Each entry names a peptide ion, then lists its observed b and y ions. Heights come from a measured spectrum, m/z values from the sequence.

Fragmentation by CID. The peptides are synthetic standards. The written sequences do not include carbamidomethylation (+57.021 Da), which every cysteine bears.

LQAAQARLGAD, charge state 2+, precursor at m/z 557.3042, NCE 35
205.082 (3.0) y2
242.150 (32.0) b2
262.103 (4.0) y3
313.187 (17.0) b3
365.696 (1.0) y7++
370.214 (2.0) b7++
375.187 (9.0) y4
384.224 (10.0) b4
401.214 (2.0) y8++
426.756 (9.0) b8++
436.733 (2.0) y9++
455.267 (13.0) b9++
490.785 (70.0) b10++
500.762 (11.0) y10++
512.283 (18.0) b5
531.289 (23.0) y5
583.320 (5.0) b6
602.326 (24.0) y6
730.384 (21.0) y7
739.421 (16.0) b7
801.421 (30.0) y8
852.505 (15.0) b8
872.458 (100.0) y9
909.526 (4.0) b9

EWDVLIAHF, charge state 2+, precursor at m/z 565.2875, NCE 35
166.086 (7.0) y1
303.145 (10.0) y2
316.129 (6.0) b2
374.182 (65.0) y3
407.727 (5.0) y7++
431.156 (3.0) b3
482.748 (50.0) b8++
487.266 (100.0) y4
500.766 (5.0) y8++
530.225 (8.0) b4
600.350 (95.0) y5
643.309 (9.0) b5
699.419 (13.0) y6
756.393 (8.0) b6
814.446 (19.0) y7
827.430 (2.0) b7
964.489 (21.0) b8

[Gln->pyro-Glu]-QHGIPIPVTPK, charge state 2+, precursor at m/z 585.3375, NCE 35
244.166 (1.0) y2
249.098 (6.0) b2
306.120 (10.0) b3
345.213 (2.0) y3
419.204 (49.0) b4
541.334 (17.0) y5
629.341 (11.0) b6
751.471 (100.0) y7
825.462 (2.0) b8
921.577 (4.0) y9
926.509 (1.0) b9

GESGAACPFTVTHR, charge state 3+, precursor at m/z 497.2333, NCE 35
187.071 (9.0) b2
274.103 (2.0) b3
402.162 (1.0) b5
413.226 (2.0) y3
429.235 (66.0) y7++
509.250 (5.0) y8++
512.294 (2.0) y4
544.769 (23.0) y9++
580.287 (6.0) y10++
608.798 (13.0) y11++
613.342 (2.0) y5
633.230 (5.0) b7
652.314 (100.0) y12++